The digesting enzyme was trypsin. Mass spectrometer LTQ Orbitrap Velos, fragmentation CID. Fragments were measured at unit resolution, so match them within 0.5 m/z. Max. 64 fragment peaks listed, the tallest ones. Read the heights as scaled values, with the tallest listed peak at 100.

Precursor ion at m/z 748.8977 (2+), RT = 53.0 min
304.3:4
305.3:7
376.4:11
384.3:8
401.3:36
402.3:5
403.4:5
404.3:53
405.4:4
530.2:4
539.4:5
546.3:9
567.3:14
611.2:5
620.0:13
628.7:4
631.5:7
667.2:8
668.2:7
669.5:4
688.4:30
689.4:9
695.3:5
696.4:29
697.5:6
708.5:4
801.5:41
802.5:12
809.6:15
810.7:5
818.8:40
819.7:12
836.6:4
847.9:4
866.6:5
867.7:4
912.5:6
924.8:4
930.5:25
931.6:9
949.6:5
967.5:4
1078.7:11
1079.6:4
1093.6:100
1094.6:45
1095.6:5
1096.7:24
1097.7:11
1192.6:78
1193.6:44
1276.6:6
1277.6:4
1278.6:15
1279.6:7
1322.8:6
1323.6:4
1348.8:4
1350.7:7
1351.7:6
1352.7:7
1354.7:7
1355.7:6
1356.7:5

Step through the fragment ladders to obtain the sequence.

The precursor at m/z 748.8977, charge 2+, has a neutral mass of 1495.781 Da.

y ladder, starting at 19.018 for water plus a proton, read from the C-terminus:
y2 304.3: +285.3 = possibly E + R, or V + W (order not shown)
y3 401.3: +97.0 = P
y4 530.2: +128.9 = E
y5 631.5: +101.3 = T
y6 688.4: +56.9 = G
y7 801.5: +113.1 = L/I
y8 930.5: +129.0 = E
y9 1093.6: +163.1 = Y
What remains between the final y ion and the whole peptide (MH+)? 403.2 = V with the terminal +304.21

b series, read from the N-terminus, beginning at a proton (1.007):
b1 404.3: +403.3 = V with the terminal +304.21
b2 567.3: +163.0 = Y
b3 696.4: +129.1 = E
b4 809.6: +113.2 = L/I
b5 866.6: +57.0 = G
b6 967.5: +100.9 = T
b7 1096.7: +129.2 = E
b9 1322.8: +226.1 = possibly E + P, or L/I + L/I (order not shown)
Interval from the last b ion to the full peptide (MH+ less H2O): 156.0 = R

Between the cleavages of b 1322.8 and y 304.3, by the precursor mass: 129.3 = E

matched_peptide = [iTRAQ8plex]-VYELGTEPER; calculated_mass = 1495.783 Da. Caveat: nothing in these steps tells L from I.

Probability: 99%
Explained peaks:
304.3,y2
401.3,y3
530.2,y4
631.5,y5
688.4,y6
801.5,y7
930.5,y8
1093.6,y9
404.3,b1
567.3,b2
696.4,b3
809.6,b4
866.6,b5
967.5,b6
1096.7,b7
1322.8,b9
384.3,y3-NH3
912.5,y8-H2O
949.6,b6-H2O
1078.7,b7-H2O
376.4,a1
539.4,a2
402.3,y3 isotope
405.4,b1 isotope
689.4,y6 isotope
697.5,b3 isotope
802.5,y7 isotope
810.7,b4 isotope
931.6,y8 isotope
1079.6,b7-H2O isotope
1094.6,y9 isotope
1097.7,b7 isotope
1323.6,b9 isotope